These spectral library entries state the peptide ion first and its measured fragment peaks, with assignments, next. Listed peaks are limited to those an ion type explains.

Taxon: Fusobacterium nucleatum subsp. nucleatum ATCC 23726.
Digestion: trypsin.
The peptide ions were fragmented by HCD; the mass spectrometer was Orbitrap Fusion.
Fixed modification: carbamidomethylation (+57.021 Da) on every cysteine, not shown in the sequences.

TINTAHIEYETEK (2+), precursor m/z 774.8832
130.0864,41 [y1-NH3]
136.0759,10 [imm. Y]
147.1129,73 [y1]
187.1444,100 [a2]
215.1395,27 [b2]
216.0983,14 [internal NT]
228.1347,11 [internal IN]
243.1347,11 [internal IE]
258.1454,18 [y2-H2O]
276.1561,12 [y2]
312.1561,29 [b3-NH3]
329.1828,9 [b3]
377.2040,20 [y3]
424.1956,14 [internal NTAH]
638.3281,14 [b6]
669.3129,15 [y5]
751.4114,9 [b7]
798.3548,19 [y6]
880.4627,13 [b8]
911.4383,22 [y7]
1048.4982,23 [y8]
1119.5355,14 [y9]
1334.6234,10 [y11]
Confidence in the match: 99%